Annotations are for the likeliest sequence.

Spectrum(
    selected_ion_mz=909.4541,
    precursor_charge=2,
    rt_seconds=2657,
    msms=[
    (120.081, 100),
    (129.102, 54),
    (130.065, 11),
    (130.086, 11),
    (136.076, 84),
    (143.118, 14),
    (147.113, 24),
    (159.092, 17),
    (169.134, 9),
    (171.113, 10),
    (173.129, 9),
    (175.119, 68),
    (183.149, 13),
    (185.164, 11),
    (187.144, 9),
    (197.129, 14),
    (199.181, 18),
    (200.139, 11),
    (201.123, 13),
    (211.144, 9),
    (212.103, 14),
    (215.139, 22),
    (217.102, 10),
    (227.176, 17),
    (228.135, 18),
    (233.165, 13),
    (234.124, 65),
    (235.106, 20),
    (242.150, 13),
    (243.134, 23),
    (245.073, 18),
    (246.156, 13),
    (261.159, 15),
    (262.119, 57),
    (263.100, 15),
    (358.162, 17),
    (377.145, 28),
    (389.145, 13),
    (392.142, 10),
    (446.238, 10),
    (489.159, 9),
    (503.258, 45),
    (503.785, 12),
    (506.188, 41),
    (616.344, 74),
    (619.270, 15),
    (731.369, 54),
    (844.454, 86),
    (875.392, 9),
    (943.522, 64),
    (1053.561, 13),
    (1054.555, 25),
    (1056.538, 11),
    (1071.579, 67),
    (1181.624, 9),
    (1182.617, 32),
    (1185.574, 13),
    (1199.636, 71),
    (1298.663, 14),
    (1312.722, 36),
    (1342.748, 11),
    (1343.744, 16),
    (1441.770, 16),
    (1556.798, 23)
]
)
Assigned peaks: Imm-F = 120.081 | int(LG-CO) = 143.118 | int(LG) = 171.113 | y1 = 175.119 | int(QV-CO) = 200.139 | int(EL-CO) = 215.139 | int(QV) = 228.135 | a2 = 234.124 | int(LQ) = 242.150 | int(EL) = 243.134 | b2 = 262.119 | int(DEL) = 358.162 | b3 = 377.145 | int(FDE) = 392.142 | y4 = 446.238 | b4-NH3 = 489.159 | y5 = 503.258 | b4 = 506.188 | y6 = 616.344 | b5 = 619.270 | y7 = 731.369 | y8 = 844.454 | b7 = 875.392 | y9 = 943.522 | y10-H2O = 1053.561 | y10-NH3 = 1054.555 | y10 = 1071.579 | y11-H2O = 1181.624 | y11-NH3 = 1182.617 | y11 = 1199.636 | y12 = 1312.722 | y13 = 1441.770 | y14 = 1556.798
Best candidate: NFDELQQVLDLGGVDR (confidence 99%)
Modifications: none; Molecular formula: C78H124N22O28; Calculated monoisotopic mass: 1816.8955 Da; Mass error: -1.0 ppm; Measured neutral mass: 1816.894 Da; Order not shown by the fragments: N1-F2, G13-D15

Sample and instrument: Enzyme: trypsin. The instrument was Q Exactive HF, and the fragmentation method was HCD.